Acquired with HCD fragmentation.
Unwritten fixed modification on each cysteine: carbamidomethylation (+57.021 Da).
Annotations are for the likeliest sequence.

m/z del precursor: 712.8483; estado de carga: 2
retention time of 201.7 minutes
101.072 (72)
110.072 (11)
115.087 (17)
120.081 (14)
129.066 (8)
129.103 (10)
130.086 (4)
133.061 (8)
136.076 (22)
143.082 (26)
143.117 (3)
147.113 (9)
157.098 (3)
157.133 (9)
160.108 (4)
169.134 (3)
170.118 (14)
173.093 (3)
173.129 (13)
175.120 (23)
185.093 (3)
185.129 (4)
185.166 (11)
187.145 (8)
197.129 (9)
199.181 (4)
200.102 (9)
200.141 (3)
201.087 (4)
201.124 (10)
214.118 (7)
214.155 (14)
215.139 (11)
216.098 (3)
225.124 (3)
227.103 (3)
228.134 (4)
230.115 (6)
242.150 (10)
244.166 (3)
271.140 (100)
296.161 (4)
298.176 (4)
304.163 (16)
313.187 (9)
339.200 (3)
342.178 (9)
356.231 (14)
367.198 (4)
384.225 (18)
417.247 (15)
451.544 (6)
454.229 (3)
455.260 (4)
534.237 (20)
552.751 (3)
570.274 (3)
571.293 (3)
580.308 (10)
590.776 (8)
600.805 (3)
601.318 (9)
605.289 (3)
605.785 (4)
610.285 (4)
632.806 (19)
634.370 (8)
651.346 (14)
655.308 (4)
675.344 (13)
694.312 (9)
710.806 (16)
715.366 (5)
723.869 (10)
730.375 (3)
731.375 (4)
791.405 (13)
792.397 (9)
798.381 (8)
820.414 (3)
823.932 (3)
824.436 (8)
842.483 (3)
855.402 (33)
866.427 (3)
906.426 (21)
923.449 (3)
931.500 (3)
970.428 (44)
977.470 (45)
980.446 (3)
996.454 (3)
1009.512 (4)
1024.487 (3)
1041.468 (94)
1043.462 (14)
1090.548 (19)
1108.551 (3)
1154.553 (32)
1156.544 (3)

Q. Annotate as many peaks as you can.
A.
ion	m/z
y1	175.12
y2	304.16
y3	417.25
y4	580.31
y5	651.35
y6	798.38
y7	855.40
y8	970.43
y9	1041.47
y10	1154.55
b2	143.08
b3	271.14
b4	384.23
b5	455.26
y7-CH4SO	791.41
y9-CH4SO	977.47
y10-CH4SO	1090.55
y11-H2O²⁺	632.81
b4-NH3	367.20
b7-NH3	610.29
a2	115.09
a4	356.23
int IA-CO	157.13
int IA	185.13
int AQ	200.10
int QI-CO	214.16
int QI	242.15
int AQI	313.19
immonium Q	101.07
immonium Y	136.08

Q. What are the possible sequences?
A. AAQIADGM[+15.9949]AYIER [confident]

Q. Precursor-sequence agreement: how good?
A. By calculation the m/z is 712.8456, which means an error of +3.8 ppm.